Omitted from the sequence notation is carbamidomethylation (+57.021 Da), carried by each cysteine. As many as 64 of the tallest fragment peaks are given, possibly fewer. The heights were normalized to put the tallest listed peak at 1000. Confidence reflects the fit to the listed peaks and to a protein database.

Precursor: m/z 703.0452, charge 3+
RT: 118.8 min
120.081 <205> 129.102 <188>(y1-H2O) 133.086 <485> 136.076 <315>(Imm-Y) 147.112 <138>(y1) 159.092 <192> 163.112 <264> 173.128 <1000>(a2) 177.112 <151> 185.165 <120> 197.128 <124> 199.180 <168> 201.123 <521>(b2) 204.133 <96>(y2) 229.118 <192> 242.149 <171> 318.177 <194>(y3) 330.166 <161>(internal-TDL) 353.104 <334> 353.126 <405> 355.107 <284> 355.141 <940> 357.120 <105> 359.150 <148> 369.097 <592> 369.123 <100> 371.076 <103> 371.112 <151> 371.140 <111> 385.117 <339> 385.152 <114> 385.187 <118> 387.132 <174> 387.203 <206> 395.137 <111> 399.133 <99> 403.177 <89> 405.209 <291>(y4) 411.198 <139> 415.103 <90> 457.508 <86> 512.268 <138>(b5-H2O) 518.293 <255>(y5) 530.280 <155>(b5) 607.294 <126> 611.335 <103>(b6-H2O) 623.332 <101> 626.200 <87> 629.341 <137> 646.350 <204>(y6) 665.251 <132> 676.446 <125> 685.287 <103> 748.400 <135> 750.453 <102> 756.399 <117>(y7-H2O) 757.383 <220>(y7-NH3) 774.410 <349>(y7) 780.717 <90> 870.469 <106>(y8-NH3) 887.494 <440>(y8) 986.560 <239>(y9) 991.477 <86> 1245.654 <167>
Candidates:
#1 TVTDLVEYSIVIQQLSNGK | 0.99
Formula: C93H155N23O32 | Monoisotopic mass: 2106.1208 Da | Matched intensity: 39% | Protein match: Dolichyl-diphosphooligosaccharide--protein glycosyltransferase 48 kDa subunit (DDOST, P39656) | Species: Homo sapiens | Precursor neutral mass: 2106.114 Da | Cleavage: one end was not made by the enzyme | Order not shown by the fragments: T1-V2, T3-L5, V6-I10

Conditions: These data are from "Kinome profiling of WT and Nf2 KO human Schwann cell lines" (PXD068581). The sample material stems from Homo sapiens. Cell lysates (1 mg protein) enriched on multiplexed kinase inhibitor beads (MIB), eluted, reduced, alkylated, trypsin digested, desalted; nanoLC C18 120-min gradient, Orbitrap data-dependent HCD MS/MS. Sample details: strain: hTERT ipn02.3 2lambda Schwann cell line; material: cultured Schwann cells; genotype: NF2 knockout; clone: NF2 knockout clone 3; medium: DMEM with 10% fetal bovine serum; extract: multiplexed kinase inhibitor bead (MIB) enrichment. Proteins were digested with trypsin. Instrument: Q Exactive HF, HCD.